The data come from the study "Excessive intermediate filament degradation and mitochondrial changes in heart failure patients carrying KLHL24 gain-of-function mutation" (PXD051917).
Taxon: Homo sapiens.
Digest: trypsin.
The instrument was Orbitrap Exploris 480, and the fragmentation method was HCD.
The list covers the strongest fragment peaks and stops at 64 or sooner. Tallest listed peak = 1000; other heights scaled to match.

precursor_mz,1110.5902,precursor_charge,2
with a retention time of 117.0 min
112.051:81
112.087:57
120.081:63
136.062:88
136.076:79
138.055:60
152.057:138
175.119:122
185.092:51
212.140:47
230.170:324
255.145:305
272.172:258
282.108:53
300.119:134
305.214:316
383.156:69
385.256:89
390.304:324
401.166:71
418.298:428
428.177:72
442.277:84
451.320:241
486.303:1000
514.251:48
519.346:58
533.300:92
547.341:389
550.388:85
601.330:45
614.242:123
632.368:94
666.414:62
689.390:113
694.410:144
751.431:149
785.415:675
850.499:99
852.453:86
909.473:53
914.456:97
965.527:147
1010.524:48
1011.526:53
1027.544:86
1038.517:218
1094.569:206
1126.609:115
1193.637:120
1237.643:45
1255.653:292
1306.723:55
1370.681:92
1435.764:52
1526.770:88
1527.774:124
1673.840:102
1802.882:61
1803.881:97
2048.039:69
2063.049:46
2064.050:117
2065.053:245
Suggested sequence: (+304.21)-IEFGVDEVIEPSDTLPR (99%)
Molecular formula: C93[13C]7H159N21[15N]2O33 | Theoretical neutral mass: 2219.1646 Da | Observed mass: 2219.166 Da | Order not shown by the fragments: P11-S12
Labelled peaks: y1 +R 175.12 | y2 +P 272.17 | y3 +L 385.26 | y4 +T 486.30 | y5 +D 601.33 | y7 +PS 785.42 | y8 +E 914.46 | y9 +I 1027.54 | y10 +V 1126.61 | y11 +E 1255.65 | y12 +D 1370.68 | y14 +GV 1526.77 | y15 +F 1673.84 | y16 +E 1802.88 | b1 +(+304.21)-I 418.30 | b2 +E 547.34 | b3 +F 694.41 | b4 +G 751.43 | b5 +V 850.50 | b6 +D 965.53 | b7 +E 1094.57 | b8 +V 1193.64 | b9 +I 1306.72 | b10 +E 1435.76 | y2-NH3 255.15 | y9-NH3 1010.52 | y11-H2O 1237.64 | a1 390.30 | a2 519.35 | a3 666.41 | internal PS 185.09 | internal PSD-H2O 282.11 | internal PSD 300.12 | internal GVDE 401.17 | internal PSDTL 514.25 | Imm-R-NH3 112.09 | Imm-F 120.08 | cleaved tag 305.21 | y9-NH3 isotope 1011.53 | y14 isotope 1527.77 | y16 isotope 1803.88